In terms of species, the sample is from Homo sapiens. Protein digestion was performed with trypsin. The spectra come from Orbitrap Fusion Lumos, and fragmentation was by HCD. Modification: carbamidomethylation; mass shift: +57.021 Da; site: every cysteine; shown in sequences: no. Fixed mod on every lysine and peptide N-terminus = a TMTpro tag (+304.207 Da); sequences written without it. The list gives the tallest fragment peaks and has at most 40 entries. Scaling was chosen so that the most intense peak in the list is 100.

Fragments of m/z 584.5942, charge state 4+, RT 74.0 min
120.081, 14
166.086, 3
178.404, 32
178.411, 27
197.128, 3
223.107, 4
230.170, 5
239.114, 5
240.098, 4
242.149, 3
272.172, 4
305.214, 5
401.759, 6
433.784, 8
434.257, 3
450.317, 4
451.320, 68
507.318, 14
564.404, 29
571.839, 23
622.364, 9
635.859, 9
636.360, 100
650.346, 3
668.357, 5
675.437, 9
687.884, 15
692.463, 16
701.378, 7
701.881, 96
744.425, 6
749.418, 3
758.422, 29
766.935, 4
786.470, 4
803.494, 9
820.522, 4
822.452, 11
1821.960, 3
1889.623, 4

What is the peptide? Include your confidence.
EKFEEMIQQIK (99%)

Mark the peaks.
y1	451.320
y2	564.404
y3	692.463
y4	820.522
b1	434.257
b2++	433.784
b3++	507.318
b4++	571.839
b5++	636.360
b6++	701.881
b7++	758.422
b8++	822.452
y3-NH3	675.437
y4-NH3	803.494
b7-H2O++	749.418
int(IQ)	242.149
immonium F	120.081
intact tag	305.214

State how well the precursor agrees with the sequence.
Calculation gives m/z 584.5932, hence an error of +1.6 ppm.

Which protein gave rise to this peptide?
T-complex protein 1 subunit epsilon (CCT5, P48643), residues 283 to 293.

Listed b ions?
b1, b2, b3, b4, b5, b6, b7 and b8.